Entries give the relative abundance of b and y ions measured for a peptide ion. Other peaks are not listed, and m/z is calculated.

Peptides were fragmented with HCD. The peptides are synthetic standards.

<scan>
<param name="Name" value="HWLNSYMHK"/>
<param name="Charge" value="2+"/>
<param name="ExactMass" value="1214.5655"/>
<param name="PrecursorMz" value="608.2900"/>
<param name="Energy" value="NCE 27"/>
<m_z>147.1128 284.1717 324.1455 535.2372 539.7606 551.2725 779.3505 892.4346 932.4083 1078.5139</m_z>
<h>0.440 0.260 0.860 0.420 0.380 0.170 0.260 1.000 0.450 0.720</h>
<ann>"y1+" "y2+" "b2+" "b8++" "y8++" "b4+" "y6+" "y7+" "b7+" "y8+"</ann>
</scan>

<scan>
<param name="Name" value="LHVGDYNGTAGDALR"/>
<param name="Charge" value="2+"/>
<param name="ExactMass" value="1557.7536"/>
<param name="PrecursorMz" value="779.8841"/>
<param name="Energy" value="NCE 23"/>
<m_z>175.1190 251.1503 350.2187 359.2401 522.2671 531.2885 602.3256 654.8126 685.3304 703.3734 723.3420 760.3948 799.3734 874.4377 957.4424 1037.5011 1152.5280 1200.5280 1209.5494 1308.6179</m_z>
<h>0.080 1.000 0.540 0.200 0.150 0.060 0.050 0.070 0.060 0.060 0.580 0.140 0.060 0.170 0.070 0.200 0.080 0.140 0.670 0.940</h>
<ann>"y1+" "b2+" "b3+" "y3+" "b5+" "y5+" "y6+" "y13++" "b6+" "y7+" "y14++" "y8+" "b7+" "y9+" "b9+" "y10+" "y11+" "b12+" "y12+" "y13+"</ann>
</scan>

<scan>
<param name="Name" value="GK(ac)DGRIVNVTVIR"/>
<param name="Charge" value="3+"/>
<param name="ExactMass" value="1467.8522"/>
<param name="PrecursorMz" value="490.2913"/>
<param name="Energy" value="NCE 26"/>
<m_z>175.1190 228.1343 288.2030 335.1876 343.1612 384.7218 387.2714 441.7432 488.3191 491.2774 563.8564 587.3875 621.3699 669.3679 701.4304 768.4363 882.4792</m_z>
<h>0.030 0.130 0.020 0.050 0.020 0.050 0.070 0.050 0.250 0.020 0.200 0.070 1.000 0.090 0.180 0.020 0.090</h>
<ann>"y1+" "b2+" "y2+" "b6++" "b3+" "b7++" "y3+" "b8++" "y4+" "b9++" "y10++" "y5+" "y11++" "b6+" "y6+" "b7+" "b8+"</ann>
</scan>

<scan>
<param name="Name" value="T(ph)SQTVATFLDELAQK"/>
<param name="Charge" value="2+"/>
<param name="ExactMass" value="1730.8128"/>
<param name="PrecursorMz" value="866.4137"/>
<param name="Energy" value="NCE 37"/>
<m_z>147.1128 275.1714 346.2085 459.2926 588.3351 703.3621 816.4462 963.5146 1064.5623 1135.5994 1234.6677 1335.7155</m_z>
<h>0.240 0.260 0.570 0.390 0.400 0.390 0.350 0.460 0.420 1.000 0.280 0.470</h>
<ann>"y1+" "y2+" "y3+" "y4+" "y5+" "y6+" "y7+" "y8+" "y9+" "y10+" "y11+" "y12+"</ann>
</scan>

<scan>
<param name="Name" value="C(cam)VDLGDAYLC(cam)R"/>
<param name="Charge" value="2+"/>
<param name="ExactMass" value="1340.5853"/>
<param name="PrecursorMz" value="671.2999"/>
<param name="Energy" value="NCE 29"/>
<m_z>175.1190 260.1064 335.1496 375.1333 448.2337 488.2173 611.2970 682.3341 797.3610 854.3825 967.4666 1082.4935 1181.5619</m_z>
<h>0.070 0.340 0.070 0.720 0.090 0.040 0.120 0.380 0.160 0.850 0.350 1.000 0.040</h>
<ann>"y1+" "b2+" "y2+" "b3+" "y3+" "b4+" "y4+" "y5+" "y6+" "y7+" "y8+" "y9+" "y10+"</ann>
</scan>

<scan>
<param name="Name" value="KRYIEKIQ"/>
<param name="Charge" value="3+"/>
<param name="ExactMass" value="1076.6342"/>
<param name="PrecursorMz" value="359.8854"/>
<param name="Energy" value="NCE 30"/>
<m_z>147.0764 260.1605 388.2554 409.7478 448.2667 466.2898 475.2769 517.2980 690.3933 818.4883</m_z>
<h>1.000 0.475 0.295 0.192 0.115 0.180 0.616 0.641 0.654 0.128</h>
<ann>"y1+" "y2+" "y3+" "b6++" "b3+" "b7++" "y7++" "y4+" "b5+" "b6+"</ann>
</scan>

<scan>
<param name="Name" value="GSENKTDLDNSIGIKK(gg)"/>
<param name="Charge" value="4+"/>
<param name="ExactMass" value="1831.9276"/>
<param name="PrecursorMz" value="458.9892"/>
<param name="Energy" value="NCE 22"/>
<m_z>145.0608 251.6710 261.1557 280.1818 336.7238 366.6616 367.8803 380.2398 389.2507 437.2613 439.9052 480.7171 494.7747 502.3347 516.2413 520.6178 537.7385 551.3168 559.3562 563.6320 581.2546 608.8303 617.2889 672.4403 732.3159 759.4723 845.4000 960.4269 1074.4698</m_z>
<h>0.090 0.040 0.010 0.060 0.030 0.030 0.010 0.010 0.100 0.030 0.020 0.030 0.050 0.130 0.010 0.020 0.100 0.030 1.000 0.060 0.320 0.020 0.010 0.070 0.060 0.030 0.020 0.030 0.010</h>
<ann>"b2+" "y3++" "y1+" "y4++" "y5++" "b7++" "y9+++" "y6++" "y2+" "y7++" "y11+++" "b9++" "y8++" "y3+" "b5+" "y13+++" "b10++" "y9++" "y4+" "y14+++" "b11++" "y10++" "b6+" "y5+" "b7+" "y6+" "b8+" "b9+" "b10+"</ann>
</scan>

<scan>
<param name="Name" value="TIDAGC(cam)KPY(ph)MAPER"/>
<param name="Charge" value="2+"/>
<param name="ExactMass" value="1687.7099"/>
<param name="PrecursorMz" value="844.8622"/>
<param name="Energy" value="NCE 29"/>
<m_z>175.1190 215.1390 330.1660 401.2143 458.2245 472.1908 472.2514 536.2383 603.2919 616.2536 618.2552 644.7643 680.2829 737.7964 746.3502 794.3384 846.3216 943.3743 1071.4692 1217.4730 1231.5000 1288.5214 1359.5585 1474.5854 1514.6056</m_z>
<h>0.100 0.070 0.090 0.200 0.040 0.020 0.080 0.080 0.030 0.040 0.050 0.210 0.610 0.490 0.090 0.060 0.020 1.000 0.150 0.040 0.040 0.210 0.060 0.080 0.020</h>
<ann>"y1+" "b2+" "b3+" "y3+" "b5+" "y7++" "y4+" "y8++" "y5+" "y9++" "b6+" "y10++" "y11++" "y12++" "b7+" "y13++" "y6+" "y7+" "y8+" "b10+" "y9+" "y10+" "y11+" "y12+" "b13+"</ann>
</scan>

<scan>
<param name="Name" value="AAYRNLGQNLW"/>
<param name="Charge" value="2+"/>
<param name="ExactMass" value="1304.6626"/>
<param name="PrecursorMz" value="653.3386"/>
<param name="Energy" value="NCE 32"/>
<m_z>143.0815 205.0972 306.1448 318.1812 345.1901 373.7008 432.2242 437.7301 462.2459 494.7516 551.2936 576.2889 689.3729 746.3944 874.4530 988.4959 1000.5323 1101.5800 1163.5956</m_z>
<h>0.110 0.640 0.010 0.240 0.020 0.060 0.020 0.150 0.130 0.260 0.340 0.190 0.390 0.360 0.620 1.000 0.030 0.280 0.030</h>
<ann>"b2+" "y1+" "b3+" "y2+" "b6++" "b7++" "y3+" "b8++" "b4+" "b9++" "b10++" "b5+" "b6+" "b7+" "b8+" "b9+" "y8+" "b10+" "y9+"</ann>
</scan>

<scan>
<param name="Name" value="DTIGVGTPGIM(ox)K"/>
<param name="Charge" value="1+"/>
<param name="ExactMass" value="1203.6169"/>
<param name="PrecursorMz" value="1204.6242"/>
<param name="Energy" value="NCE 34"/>
<m_z>217.0819 294.1482 330.1660 387.1874 407.2323 464.2537 486.2558 561.3065 644.3250 662.3542 719.3756 798.3992 818.4440 875.4655 911.4833 988.5496</m_z>
<h>0.020 0.170 0.030 0.200 0.050 0.040 0.080 1.000 0.100 0.070 0.120 0.020 0.020 0.070 0.030 0.010</h>
<ann>"b2+" "y2+" "b3+" "b4+" "y3+" "y4+" "b5+" "y5+" "b7+" "y6+" "y7+" "b9+" "y8+" "y9+" "b10+" "y10+"</ann>
</scan>

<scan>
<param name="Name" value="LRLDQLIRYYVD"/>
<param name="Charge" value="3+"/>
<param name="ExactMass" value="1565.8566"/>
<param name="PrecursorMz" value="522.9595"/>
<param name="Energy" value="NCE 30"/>
<m_z>134.0448 233.1132 270.1924 313.6847 498.3035 504.8193 586.3510 626.3621 667.8826 715.3409 717.4168 739.4461 828.4250</m_z>
<h>0.270 0.040 0.020 0.020 0.060 0.120 0.260 0.100 1.000 0.030 0.390 0.040 0.050</h>
<ann>"y1+" "y2+" "b2+" "b5++" "b4+" "b8++" "b9++" "b5+" "b10++" "y5+" "b11++" "b6+" "y6+"</ann>
</scan>

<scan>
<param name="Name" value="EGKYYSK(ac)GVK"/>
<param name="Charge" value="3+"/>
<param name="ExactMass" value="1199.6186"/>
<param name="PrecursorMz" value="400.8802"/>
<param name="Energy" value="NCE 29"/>
<m_z>147.1128 237.1577 246.1812 280.6738 303.2027 315.1663 362.2054 473.3082 478.2296 507.7846 536.2953 560.3402 641.2930 723.4036 728.3250 886.4669</m_z>
<h>0.620 0.070 0.160 0.100 1.000 0.170 0.010 0.710 0.020 0.010 0.070 0.940 0.010 0.100 0.050 0.110</h>
<ann>"y1+" "y4++" "y2+" "y5++" "y3+" "b3+" "y6++" "y4+" "b4+" "y8++" "y9++" "y5+" "b5+" "y6+" "b6+" "y7+"</ann>
</scan>